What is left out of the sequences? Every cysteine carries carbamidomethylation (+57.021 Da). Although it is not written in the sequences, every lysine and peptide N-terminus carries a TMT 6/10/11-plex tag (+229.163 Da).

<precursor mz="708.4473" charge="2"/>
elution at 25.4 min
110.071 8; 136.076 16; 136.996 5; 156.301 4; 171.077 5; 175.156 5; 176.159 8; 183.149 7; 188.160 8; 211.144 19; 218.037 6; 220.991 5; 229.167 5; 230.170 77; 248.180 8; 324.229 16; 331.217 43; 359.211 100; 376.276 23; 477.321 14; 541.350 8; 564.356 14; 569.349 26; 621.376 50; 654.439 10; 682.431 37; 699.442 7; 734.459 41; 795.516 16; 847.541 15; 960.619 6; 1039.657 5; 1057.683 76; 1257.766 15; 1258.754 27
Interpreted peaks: 376.276 (y1), 477.321 (y2), 564.356 (y3), 621.376 (y4), 734.459 (y5), 847.541 (y6), 960.619 (y7), 1057.683 (y8), 359.211 (b1), 569.349 (b3), 682.431 (b4), 795.516 (b5), 1039.657 (y8-H2O), 331.217 (a1), 541.350 (a3), 654.439 (a4), 699.442 (prec-H2O++), 183.149 (internal PL-CO), 211.144 (internal PL), 324.229 (internal PLL), 230.170 (intact tag)
Top candidate: EPLLIGSTK
Chance of being right: 0.99
Precursor error: -0.0 ppm
Protein match: Fatty acid synthase (FASN, P12276)
Residues: 318-326
Protein's organism: Gallus gallus
Measured neutral mass: 1414.880 Da
Residues the ladder does not order: none

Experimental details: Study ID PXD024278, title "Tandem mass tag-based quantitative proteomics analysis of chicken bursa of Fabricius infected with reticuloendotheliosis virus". The sample derives from Gallus gallus. Sample details: strain: specific-pathogen-free chicken; material: bursa of Fabricius; fraction: 5. Enzyme used for proteolysis: trypsin. The peptide ions were fragmented by HCD; the mass spectrometer was Q Exactive Plus.